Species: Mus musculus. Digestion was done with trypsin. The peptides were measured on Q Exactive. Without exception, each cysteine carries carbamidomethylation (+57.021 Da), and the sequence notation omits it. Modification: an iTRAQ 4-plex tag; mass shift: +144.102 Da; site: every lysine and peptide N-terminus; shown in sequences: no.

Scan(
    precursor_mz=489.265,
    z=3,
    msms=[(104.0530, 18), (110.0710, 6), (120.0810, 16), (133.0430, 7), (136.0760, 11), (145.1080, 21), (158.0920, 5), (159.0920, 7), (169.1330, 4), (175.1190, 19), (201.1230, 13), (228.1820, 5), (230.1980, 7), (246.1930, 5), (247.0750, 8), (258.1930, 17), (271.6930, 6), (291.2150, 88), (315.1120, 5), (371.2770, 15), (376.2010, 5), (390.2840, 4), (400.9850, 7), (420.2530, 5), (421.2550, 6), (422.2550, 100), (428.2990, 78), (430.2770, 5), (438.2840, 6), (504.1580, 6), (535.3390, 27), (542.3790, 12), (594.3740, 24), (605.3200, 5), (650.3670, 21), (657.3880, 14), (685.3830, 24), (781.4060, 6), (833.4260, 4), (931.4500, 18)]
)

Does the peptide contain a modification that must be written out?
No, there is none to report.

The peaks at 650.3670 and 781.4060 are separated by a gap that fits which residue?
The gap comes to 131.0390. The residue that fits is methionine (M), residue mass 131.0405.

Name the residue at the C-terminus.
K = lysine.

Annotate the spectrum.
y1 291.2150
y2 422.2550
y3 535.3390
y4 650.3670
y5 781.4060
b1 258.1930
b2 371.2770
b3 428.2990
b5 685.3830
b7 931.4500
a1 230.1980
a5 657.3880
internal MD 247.0750
internal GPC 315.1120
internal PCMD 504.1580
imm(M) 104.0530
imm(C(cam)) 133.0430
tag ion 145.1080

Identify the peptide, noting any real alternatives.
LLGPCMDIMK
ID confidence: 99%
Other candidates: n/a

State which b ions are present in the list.
b1, b2, b3, b5 and b7.

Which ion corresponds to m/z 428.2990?
The ion at m/z 428.2990 is b3, corresponding to the first 3 residues (LLG), charge 1+.